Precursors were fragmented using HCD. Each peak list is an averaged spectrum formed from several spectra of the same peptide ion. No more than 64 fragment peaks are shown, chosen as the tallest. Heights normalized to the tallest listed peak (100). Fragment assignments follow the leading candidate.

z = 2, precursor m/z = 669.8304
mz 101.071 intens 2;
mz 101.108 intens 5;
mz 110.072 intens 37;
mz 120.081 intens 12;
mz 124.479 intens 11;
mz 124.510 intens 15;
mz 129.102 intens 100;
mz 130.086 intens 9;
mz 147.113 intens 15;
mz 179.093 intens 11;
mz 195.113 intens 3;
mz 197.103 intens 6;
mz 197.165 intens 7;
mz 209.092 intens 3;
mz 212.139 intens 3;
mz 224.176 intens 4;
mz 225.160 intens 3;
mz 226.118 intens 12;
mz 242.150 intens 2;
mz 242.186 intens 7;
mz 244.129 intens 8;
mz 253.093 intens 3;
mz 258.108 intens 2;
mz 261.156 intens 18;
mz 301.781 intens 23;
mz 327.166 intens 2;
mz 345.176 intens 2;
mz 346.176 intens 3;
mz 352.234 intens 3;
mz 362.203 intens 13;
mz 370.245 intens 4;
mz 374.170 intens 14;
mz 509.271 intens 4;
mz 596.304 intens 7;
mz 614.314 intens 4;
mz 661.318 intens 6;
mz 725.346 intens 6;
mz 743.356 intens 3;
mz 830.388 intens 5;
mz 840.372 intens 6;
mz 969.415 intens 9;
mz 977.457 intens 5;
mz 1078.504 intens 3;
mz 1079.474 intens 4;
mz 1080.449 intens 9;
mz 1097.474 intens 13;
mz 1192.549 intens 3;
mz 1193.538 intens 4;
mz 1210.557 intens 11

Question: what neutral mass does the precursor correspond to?
In daltons, 1337.646, from (m/z − 1.00728) × 2.

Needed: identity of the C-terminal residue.
Lysine, symbol K.

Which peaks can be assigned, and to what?
147.113  y1+
261.156  y2+
362.203  y3+
509.271  y4+
596.304  y5+
725.346  y6+
840.372  y7+
969.415  y8+
1097.474  y9+
1210.557  y10+
242.186  b2+
370.245  b3+
614.314  b5+
743.356  b6+
830.388  b7+
977.457  b8+
1078.504  b9+
1192.549  b10+
129.102  y1-H2O+
130.086  y1-NH3+
244.129  y2-NH3+
345.176  y3-NH3+
1080.449  y9-NH3+
1193.538  y10-NH3+
224.176  b2-H2O+
225.160  b2-NH3+
352.234  b3-H2O+
101.108  a1+
661.318  precursor-NH3++
242.150  int. LQ
258.108  int. QE
101.071  Q immonium
120.081  F immonium

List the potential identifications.
1. KLQEDESFTNK	firm

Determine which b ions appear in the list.
b2, b3, b5, b6, b7, b8, b9 and b10.

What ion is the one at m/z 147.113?
Ion: y1+. m/z: 147.113. Corresponds to the last residue (K), charge 1+.

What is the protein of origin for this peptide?
Cysteine synthase A (cysK, P0ABK5), residues 283 to 293.